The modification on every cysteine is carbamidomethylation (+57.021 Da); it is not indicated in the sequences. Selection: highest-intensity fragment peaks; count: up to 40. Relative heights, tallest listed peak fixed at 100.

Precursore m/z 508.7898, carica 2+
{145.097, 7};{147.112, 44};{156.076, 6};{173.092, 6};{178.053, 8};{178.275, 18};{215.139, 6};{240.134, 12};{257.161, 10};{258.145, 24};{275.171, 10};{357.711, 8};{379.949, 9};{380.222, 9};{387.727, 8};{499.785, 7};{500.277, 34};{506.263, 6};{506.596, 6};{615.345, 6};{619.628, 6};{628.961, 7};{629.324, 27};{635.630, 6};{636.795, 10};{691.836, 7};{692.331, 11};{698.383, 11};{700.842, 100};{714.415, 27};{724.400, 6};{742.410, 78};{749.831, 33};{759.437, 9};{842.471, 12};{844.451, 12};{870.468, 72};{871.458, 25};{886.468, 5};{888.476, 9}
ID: LERETLQK (high, 98%)
Modified residues: none; Formula: C43H77N13O15; Precursor mass error: -1.1 ppm; Bond coverage: 4 of 7; Precursor neutral mass: 1015.565 Da
Marked peaks: b6 742.410, b7 870.468, y1 147.112, p-NH3++ 500.277, a6 714.415, b5 629.324, y2-NH3 258.145, a7 842.471, y2-H2O 257.161, y2 275.171, y6++ 387.727, p-H2O++ 499.785, a2 215.139, b6-H2O 724.400, y7-NH3 886.468

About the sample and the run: Species listed for the study: Homo sapiens and Mus musculus. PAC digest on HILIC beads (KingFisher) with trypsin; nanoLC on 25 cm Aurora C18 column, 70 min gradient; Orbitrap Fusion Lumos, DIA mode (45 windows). Sample details: genotype: JMJD5 wild type. The digesting enzyme was trypsin. The measurements used Orbitrap Fusion Lumos as the mass spectrometer and HCD for fragmentation.